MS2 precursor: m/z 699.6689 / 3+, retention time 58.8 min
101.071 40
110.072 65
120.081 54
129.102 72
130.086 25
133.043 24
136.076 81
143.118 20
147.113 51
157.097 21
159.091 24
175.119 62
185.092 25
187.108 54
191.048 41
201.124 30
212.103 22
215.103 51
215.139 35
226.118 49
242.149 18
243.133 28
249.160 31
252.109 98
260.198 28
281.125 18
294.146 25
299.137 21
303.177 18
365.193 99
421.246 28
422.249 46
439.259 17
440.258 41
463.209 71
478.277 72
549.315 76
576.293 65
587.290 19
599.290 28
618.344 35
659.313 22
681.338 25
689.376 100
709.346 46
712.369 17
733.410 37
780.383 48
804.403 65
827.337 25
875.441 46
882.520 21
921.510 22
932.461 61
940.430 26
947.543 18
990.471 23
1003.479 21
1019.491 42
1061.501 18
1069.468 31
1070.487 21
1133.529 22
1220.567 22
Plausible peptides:
* (+43.01)-AHILAC(+57.02)APSNSGADLLC(+57.02)QR (almost certain, 99%)
Mods: carbamylation on the N-terminus, carbamidomethylation on C6 and carbamidomethylation on C17
Molecular formula: C85H141N29O29S2
Precursor mass error: -2.0 ppm
Share of listed intensity explained: 50%
Bond coverage: 17 of 18
From protein: Helicase MOV-10 (MOV10, Q9HCE1)
Protein's organism: Homo sapiens
Observed mass: 2095.985 Da
Residues whose order the peaks leave open: A1-H2
Ions assigned: 175.119 -> y1, 303.177 -> y2, 463.209 -> y3, 576.293 -> y4, 689.376 -> y5, 804.403 -> y6, 875.441 -> y7, 932.461 -> y8, 1019.491 -> y9, 1133.529 -> y10, 1220.567 -> y11, 659.313 -> y12^2, 252.109 -> b2, 365.193 -> b3, 478.277 -> b4, 549.315 -> b5, 709.346 -> b6, 780.383 -> b7, 157.097 -> internal PS-28, 185.092 -> internal PS, 281.125 -> internal PSN-18, 299.137 -> internal PSN, 101.071 -> immonium Q, 110.072 -> immonium H, 133.043 -> immonium C(cam)

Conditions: This sample is of Homo sapiens origin. Conditions of this sample: material: liver tissue; method: LC-MS/MS, Q Exactive HF. The peptides result from digestion with trypsin. Method used for fragmentation: HCD.